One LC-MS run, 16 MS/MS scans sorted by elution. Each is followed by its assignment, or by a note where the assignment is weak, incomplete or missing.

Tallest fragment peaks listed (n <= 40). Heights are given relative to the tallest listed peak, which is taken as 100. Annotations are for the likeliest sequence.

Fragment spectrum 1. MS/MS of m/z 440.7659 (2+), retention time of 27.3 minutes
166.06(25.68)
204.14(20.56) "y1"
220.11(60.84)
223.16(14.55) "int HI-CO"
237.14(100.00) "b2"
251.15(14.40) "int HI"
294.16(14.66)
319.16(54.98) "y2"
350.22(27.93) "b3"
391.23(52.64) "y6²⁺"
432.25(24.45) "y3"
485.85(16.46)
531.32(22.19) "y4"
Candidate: VHIVIDK[+57.0215]
ID confidence: 55%
Competing matches: VHIVID[+57.0215]K (20%)
The fragments leave the site open.

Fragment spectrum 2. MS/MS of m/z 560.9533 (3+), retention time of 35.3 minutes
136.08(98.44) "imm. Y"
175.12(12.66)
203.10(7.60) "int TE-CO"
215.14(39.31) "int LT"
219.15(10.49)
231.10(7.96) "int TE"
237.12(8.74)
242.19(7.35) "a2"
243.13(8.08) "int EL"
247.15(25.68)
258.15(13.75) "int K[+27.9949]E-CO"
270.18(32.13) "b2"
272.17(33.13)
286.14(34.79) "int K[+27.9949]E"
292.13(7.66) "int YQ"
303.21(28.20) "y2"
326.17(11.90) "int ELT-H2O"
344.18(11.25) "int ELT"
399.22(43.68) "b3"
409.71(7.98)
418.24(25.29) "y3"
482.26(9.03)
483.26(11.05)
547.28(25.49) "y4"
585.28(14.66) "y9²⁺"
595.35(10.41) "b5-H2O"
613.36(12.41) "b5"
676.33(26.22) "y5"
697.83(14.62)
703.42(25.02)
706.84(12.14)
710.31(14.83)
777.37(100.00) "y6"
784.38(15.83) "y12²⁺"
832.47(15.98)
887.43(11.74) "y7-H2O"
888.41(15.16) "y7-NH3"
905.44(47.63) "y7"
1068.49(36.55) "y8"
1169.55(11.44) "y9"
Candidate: IK[+27.9949]ELTYQTEEDRK
ID confidence: 75%
Competing matches: [+27.9949]-IKELTYQTEEDRK (15%)
The fragments leave the site open.
Taxon: Mus musculus

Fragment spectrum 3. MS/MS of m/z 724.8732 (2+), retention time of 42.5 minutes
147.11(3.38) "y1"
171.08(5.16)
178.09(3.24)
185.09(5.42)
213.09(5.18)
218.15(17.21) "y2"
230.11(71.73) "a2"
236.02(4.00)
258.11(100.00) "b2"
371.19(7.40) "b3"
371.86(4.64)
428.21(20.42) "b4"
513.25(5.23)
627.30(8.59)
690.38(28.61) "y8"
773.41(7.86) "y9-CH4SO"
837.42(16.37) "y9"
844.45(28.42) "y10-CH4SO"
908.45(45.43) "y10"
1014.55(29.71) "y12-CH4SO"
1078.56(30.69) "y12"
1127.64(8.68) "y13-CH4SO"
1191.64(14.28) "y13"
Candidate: [+57.0215]-AEIGIAM[+15.9949]GSGTAVAK
ID confidence: 60%
Competing matches: AE[+57.0215]IGIAM[+15.9949]GSGTAVAK (10%)
The fragments leave the site open.

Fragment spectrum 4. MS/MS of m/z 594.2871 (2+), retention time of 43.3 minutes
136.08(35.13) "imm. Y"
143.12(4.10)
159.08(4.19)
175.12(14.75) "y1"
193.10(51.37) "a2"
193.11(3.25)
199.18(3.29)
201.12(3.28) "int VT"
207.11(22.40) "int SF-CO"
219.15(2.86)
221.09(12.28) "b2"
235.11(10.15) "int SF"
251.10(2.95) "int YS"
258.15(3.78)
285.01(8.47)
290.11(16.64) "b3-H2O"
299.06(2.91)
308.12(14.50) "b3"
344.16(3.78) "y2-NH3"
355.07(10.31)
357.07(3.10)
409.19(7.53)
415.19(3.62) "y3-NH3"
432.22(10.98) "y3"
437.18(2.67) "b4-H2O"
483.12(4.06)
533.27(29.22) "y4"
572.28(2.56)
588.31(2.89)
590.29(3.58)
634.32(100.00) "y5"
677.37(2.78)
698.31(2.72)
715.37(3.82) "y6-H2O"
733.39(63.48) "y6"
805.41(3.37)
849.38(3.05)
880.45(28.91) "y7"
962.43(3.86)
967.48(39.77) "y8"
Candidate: GYSFVTTAE[+57.0215]R
ID confidence: 75%

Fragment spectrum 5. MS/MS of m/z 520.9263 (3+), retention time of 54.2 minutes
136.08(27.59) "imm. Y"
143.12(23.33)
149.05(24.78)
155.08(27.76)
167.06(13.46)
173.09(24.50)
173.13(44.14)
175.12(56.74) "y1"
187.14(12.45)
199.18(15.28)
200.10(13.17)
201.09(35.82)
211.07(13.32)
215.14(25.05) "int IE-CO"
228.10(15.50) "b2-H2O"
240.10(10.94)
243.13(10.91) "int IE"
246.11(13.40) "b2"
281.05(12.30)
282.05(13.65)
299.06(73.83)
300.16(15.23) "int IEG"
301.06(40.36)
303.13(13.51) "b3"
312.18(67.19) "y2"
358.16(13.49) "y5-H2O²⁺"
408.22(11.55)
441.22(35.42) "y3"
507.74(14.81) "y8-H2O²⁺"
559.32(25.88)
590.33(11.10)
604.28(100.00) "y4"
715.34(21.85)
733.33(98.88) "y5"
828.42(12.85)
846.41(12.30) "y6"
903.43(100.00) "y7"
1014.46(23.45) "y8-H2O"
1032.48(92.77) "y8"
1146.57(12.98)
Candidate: [+57.0215]-STGLIEGLEYEHR
ID confidence: 70%

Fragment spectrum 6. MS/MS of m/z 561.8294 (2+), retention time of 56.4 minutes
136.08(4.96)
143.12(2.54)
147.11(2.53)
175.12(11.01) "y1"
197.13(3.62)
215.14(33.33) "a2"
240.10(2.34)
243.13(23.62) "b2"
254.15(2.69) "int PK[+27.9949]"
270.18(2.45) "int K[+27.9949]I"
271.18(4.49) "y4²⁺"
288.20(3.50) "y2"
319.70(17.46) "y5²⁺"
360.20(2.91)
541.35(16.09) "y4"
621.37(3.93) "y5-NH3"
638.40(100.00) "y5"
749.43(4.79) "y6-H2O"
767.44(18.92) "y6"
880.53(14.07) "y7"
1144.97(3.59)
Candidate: EIIEPPK[+27.9949]IR
ID confidence: 90%
Elemental formula: C51H87N13O15
Taxon: Mus musculus
Order not fixed by the main ion series: E1-I2, P6-K7

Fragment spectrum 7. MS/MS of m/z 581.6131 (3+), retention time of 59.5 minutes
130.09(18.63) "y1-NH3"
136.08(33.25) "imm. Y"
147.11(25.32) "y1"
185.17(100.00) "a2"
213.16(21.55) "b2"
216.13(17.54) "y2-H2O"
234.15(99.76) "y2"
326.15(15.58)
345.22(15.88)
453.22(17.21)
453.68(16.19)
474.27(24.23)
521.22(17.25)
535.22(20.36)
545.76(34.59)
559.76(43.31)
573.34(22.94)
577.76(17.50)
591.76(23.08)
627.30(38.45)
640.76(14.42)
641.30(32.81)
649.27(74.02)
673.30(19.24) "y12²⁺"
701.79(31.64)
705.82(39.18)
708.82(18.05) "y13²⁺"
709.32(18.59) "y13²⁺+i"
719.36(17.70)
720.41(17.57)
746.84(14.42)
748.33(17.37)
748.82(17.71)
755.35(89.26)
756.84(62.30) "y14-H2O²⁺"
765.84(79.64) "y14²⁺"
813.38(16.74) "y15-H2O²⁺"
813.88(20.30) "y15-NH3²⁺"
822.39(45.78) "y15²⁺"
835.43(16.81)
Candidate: VLNASAIPEGQYIDSK + a calcium ion in place of two protons (+37.947 Da) (site open)
ID confidence: 40%

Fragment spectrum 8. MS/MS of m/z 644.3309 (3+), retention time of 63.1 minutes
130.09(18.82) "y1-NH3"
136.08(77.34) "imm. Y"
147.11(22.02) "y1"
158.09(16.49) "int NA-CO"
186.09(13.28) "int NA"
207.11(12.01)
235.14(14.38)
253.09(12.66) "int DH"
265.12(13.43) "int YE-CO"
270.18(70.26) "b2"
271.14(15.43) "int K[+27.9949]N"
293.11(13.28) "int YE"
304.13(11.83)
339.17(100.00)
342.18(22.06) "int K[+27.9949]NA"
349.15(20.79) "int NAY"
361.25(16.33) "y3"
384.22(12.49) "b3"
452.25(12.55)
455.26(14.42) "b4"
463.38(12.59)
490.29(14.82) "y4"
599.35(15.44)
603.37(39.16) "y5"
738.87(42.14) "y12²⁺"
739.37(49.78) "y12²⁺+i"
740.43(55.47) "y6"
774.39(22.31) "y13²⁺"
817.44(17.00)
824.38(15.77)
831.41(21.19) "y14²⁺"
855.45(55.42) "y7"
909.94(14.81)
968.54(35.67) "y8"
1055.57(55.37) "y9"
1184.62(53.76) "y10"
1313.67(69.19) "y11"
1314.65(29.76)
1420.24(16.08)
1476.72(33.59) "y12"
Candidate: IK[+27.9949]NAYEESLDHLETLK
ID confidence: 90%
Elemental formula: C85H135N21O30
Taxon: Mus musculus
Order not fixed by the main ion series: I1-K2, T14-L15

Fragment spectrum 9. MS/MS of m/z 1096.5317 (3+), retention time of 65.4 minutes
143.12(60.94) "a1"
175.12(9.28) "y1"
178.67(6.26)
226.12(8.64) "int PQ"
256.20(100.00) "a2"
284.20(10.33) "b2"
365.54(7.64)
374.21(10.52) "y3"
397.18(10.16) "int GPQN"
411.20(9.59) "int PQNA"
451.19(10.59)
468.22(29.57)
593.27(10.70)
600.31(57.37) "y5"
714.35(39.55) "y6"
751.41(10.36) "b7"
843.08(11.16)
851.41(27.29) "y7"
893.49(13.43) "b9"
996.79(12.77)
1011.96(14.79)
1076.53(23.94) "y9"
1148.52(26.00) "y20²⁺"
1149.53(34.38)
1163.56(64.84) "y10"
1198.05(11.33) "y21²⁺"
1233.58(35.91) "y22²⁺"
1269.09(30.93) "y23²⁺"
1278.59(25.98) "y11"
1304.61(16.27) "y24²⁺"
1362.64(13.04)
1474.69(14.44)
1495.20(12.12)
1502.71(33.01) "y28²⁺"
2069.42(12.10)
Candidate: [+57.0215]-LLGPQNAAAVFQAQNSDVQDSPQHNPEQAR
ID confidence: 25%

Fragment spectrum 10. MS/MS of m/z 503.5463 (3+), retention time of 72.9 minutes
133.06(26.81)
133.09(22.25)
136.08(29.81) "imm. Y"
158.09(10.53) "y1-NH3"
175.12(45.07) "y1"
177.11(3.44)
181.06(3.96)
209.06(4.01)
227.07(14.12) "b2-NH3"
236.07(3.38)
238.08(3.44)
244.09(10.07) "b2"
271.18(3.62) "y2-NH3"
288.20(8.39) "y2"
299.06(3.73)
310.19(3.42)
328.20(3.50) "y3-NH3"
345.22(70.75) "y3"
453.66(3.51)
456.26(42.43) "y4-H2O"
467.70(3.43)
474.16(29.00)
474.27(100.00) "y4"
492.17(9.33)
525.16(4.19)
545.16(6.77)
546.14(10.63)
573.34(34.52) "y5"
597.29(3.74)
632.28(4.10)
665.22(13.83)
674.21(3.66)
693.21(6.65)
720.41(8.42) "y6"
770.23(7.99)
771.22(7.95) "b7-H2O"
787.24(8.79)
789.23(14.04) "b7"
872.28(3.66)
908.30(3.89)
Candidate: DQGGYEDFVEGLR with an aluminium ion in place of three protons (+23.958 Da); the site is not settled
ID confidence: 90%
Taxon: Mus musculus

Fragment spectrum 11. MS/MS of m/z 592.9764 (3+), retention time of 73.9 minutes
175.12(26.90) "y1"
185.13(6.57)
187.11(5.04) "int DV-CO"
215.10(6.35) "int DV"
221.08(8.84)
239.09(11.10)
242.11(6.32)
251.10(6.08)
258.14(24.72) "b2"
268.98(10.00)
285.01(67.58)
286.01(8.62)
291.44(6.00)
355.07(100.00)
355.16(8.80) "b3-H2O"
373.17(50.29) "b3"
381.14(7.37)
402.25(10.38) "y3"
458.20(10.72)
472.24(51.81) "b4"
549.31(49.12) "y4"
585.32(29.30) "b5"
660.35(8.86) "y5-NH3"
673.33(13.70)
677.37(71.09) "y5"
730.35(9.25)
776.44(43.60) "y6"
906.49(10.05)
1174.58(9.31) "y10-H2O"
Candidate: [+57.0215]-VTDVIEGTEVQFQVR
ID confidence: 75%

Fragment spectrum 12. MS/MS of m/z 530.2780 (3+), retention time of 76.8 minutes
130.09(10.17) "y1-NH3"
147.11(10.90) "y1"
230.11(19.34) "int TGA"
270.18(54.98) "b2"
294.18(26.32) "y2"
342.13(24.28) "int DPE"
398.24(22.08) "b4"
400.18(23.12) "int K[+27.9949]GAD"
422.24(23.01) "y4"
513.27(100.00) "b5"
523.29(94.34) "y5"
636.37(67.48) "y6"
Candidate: LK[+27.9949]GADPEDVITGAFK
ID confidence: 45%
Competing matches: [+27.9949]-LKGADPEDVITGAFK (40%)
The fragments leave the site open.

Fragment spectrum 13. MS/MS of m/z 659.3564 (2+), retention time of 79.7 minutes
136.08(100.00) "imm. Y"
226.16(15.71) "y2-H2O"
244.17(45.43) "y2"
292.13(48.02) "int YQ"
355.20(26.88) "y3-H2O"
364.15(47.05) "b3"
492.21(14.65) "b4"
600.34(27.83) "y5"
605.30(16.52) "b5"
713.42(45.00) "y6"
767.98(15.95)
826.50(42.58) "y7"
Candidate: [+27.9949]-TAYQLLVQEPK
ID confidence: 90%
Elemental formula: C60H96N14O19
Taxon: Mus musculus
Order not fixed by the main ion series: T1-Y3, V7-E9, P10-K11

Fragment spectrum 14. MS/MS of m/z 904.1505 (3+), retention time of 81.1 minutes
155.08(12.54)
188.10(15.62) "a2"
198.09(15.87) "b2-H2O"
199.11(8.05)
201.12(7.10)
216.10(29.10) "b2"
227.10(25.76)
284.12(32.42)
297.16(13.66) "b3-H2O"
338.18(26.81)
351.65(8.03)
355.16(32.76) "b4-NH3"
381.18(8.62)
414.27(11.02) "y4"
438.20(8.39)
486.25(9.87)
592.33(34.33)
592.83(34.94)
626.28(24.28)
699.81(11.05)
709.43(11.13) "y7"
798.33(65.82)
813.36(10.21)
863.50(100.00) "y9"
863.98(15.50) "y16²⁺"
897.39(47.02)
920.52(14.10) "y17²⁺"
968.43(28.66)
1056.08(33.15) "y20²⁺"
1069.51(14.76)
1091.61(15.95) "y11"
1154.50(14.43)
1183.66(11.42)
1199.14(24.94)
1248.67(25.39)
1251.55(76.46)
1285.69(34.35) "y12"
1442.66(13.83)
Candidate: NTVGEVGDVITIQVH[+57.0215]DIPGPPTGPIK
ID confidence: 40%

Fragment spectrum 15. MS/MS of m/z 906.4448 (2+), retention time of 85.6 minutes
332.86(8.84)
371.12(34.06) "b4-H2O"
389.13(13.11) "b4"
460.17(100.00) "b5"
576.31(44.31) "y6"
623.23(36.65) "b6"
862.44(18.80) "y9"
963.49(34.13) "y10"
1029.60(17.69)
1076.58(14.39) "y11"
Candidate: [+27.9949]-TDSGAYILTATNPGGFAK
ID confidence: 40%

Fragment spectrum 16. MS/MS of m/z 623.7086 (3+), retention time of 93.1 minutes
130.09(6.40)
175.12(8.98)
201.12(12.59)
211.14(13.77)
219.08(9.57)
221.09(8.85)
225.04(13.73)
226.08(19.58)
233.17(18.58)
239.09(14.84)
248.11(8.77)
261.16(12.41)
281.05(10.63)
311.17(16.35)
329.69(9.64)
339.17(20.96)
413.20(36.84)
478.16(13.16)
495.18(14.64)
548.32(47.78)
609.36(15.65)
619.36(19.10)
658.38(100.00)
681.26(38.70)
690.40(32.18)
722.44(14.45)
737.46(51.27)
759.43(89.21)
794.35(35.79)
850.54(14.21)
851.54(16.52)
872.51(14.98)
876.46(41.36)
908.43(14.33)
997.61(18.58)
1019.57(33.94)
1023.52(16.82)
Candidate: no confident match

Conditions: Source species: Mus musculus. Recorded for this sample: material: soleus muscle fiber sarcoplasm, laser-microdissected; extract: tryptic digest. Enzyme: trypsin. MS/MS acquired on Q Exactive.